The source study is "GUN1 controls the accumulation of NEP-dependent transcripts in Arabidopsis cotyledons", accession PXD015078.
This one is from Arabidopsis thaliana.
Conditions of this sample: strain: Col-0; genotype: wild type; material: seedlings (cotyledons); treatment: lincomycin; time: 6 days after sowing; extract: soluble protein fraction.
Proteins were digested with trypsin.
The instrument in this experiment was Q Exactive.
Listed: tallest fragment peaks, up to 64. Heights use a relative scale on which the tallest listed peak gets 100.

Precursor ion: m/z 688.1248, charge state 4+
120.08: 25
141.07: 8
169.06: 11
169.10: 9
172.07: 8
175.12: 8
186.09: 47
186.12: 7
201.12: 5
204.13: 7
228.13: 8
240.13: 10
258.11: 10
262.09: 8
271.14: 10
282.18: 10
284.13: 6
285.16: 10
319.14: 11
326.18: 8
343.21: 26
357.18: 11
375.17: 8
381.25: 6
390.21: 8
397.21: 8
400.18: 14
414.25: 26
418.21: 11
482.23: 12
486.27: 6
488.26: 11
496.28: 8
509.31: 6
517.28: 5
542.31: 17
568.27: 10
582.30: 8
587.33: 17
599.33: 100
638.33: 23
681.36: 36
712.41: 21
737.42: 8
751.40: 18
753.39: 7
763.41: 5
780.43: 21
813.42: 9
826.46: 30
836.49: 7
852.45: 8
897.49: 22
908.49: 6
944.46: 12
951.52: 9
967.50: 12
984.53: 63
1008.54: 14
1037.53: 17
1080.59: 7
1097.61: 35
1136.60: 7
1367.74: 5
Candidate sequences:
1. ANVDPALVQEVVFGNVLSANLGQAPAR, 99%
Modified residues: none | Molecular formula: C121H197N35O38 | Monoisotopic mass: 2748.4559 Da | Explained intensity: 75% | Measured neutral mass: 2748.470 Da | Residues the ladder does not order: A1-N2, P5-A6, V12-F13, G14-V16, P25-A26
Annotation: 120.08 imm(F) | 169.06 b2-17 | 169.10 int. PA | 172.07 int. GN | 175.12 y1 | 186.09 b2 | 201.12 int. LS | 228.13 int. VQ | 240.13 int. APA | 258.11 int. QE | 271.14 int. GNV | 282.18 int. PAL | 284.13 int. DPA | 285.16 b3 | 319.14 int. FGN | 326.18 y3-17 | 343.21 y3 | 357.18 int. VQE | 381.25 int. PALV | 400.18 b4 | 414.25 y4 | 418.21 int. VFGN | 509.31 int. PALVQ | 542.31 y5 | 568.27 b6 | 599.33 y6 | 681.36 b7 | 712.41 y7 | 763.41 b8-17 | 780.43 b8 | 826.46 y8 | 897.49 y9 | 908.49 b9 | 967.50 y10-17 | 984.53 y10 | 1037.53 b10 | 1080.59 y11-17 | 1097.61 y11 | 1136.60 b11 | 1367.74 y14